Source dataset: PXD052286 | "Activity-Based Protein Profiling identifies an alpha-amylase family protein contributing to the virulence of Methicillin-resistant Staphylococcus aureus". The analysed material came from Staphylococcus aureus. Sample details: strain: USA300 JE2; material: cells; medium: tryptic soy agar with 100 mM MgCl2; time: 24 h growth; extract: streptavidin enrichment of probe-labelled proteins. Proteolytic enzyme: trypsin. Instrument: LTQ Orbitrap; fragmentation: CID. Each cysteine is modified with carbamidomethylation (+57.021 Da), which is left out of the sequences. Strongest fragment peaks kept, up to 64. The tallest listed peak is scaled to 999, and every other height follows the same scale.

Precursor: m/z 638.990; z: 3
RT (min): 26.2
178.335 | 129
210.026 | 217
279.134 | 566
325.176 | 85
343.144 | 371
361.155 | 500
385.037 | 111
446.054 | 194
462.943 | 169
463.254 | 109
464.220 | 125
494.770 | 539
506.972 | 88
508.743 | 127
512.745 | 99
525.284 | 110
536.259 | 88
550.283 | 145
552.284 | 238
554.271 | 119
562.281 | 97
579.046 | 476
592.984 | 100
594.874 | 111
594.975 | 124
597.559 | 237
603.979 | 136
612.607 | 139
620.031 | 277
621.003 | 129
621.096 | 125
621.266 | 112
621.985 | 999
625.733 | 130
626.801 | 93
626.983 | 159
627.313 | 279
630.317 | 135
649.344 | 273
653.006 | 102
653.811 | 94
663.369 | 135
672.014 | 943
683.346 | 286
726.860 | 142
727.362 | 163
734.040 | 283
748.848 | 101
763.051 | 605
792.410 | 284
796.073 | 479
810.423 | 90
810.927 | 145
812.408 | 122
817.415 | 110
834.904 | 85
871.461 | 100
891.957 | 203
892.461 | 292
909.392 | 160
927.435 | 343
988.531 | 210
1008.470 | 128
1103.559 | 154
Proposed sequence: HVNGQLYDPVELSQSTK, confident, 99%
Mods: none; Monoisotopic mass: 1913.9483 Da; Share of listed intensity explained: 27%; Bonds covered: 9 of 16; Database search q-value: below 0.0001; Residues whose order the peaks leave open: H1-Q5, Q14-K17
Assignments: 494.770 -> y9 2+; 927.435 -> b8; 683.346 -> b12 2+; 792.410 -> y7; 649.344 -> b6; 552.284 -> y10 2+; 988.531 -> y9; 727.362 -> b13 2+ isotope; 1103.559 -> y10; 550.283 -> y5; 726.860 -> b13 2+; 663.369 -> y6; 464.220 -> b8 2+; 812.408 -> b7; 463.254 -> y4; 512.745 -> b9 2+; 562.281 -> b10 2+; 626.801 -> b11 2+; 536.259 -> b5; 325.176 -> b6 2+